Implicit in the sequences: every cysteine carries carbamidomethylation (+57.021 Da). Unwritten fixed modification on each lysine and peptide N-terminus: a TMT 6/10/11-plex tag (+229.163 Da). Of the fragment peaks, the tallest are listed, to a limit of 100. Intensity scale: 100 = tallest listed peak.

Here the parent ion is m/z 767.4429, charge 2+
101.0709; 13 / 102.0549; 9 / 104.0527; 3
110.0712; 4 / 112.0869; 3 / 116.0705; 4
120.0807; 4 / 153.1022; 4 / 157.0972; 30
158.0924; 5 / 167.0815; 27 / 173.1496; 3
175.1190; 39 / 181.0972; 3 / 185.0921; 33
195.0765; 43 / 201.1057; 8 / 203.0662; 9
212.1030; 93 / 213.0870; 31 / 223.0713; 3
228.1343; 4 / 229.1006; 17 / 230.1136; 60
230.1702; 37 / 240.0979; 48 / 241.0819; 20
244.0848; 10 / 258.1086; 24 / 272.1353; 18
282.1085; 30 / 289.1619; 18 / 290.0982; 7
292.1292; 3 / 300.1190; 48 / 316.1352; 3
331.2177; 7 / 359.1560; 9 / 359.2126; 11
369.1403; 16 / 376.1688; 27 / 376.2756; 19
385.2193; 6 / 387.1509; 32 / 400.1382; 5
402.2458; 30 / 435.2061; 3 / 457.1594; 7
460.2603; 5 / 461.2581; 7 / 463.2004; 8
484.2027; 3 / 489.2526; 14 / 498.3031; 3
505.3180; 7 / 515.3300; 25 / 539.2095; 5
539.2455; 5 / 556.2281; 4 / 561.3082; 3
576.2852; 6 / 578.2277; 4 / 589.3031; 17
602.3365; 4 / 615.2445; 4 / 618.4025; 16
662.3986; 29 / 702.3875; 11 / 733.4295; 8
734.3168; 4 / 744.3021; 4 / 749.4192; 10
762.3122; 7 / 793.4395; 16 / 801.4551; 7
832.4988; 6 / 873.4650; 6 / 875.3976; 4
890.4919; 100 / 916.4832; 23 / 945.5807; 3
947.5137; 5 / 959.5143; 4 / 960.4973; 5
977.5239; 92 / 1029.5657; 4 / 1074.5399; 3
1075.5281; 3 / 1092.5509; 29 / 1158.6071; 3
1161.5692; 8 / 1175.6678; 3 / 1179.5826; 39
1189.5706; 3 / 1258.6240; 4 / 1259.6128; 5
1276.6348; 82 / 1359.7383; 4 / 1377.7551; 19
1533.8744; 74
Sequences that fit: {"ETELVDIEK": "90%"}
Modified residues: only the fixed ones | Theoretical neutral mass: 1532.8703 Da | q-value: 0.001 | Observed mass: 1532.871 Da | Residues the ladder does not order: none
Explained peaks: 376.2756 (y1), 505.3180 (y2), 618.4025 (y3), 733.4295 (y4), 832.4988 (y5), 945.5807 (y6), 1175.6678 (y8), 359.2126 (b1), 460.2603 (b2), 589.3031 (b3), 702.3875 (b4), 801.4551 (b5), 916.4832 (b6), 1029.5657 (b7), 1158.6071 (b8), 331.2177 (a1), 561.3082 (a3), 1533.8744 (precursor), 102.0549 (Imm-E), 230.1702 (cleaved tag)

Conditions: Material from Homo sapiens was analysed. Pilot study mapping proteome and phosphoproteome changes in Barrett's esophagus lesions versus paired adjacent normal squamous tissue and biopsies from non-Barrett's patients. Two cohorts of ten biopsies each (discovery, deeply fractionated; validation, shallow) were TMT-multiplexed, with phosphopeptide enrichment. Sample details: material: esophageal biopsy; multiplexed: Barrett's esophagus, paired adjacent normal and non-Barrett's control biopsies. The proteins were cleaved with trypsin. The instrument used was Q Exactive HF-X. Where isotope peaks gave a fragment's charge, it was converted to its singly charged m/z.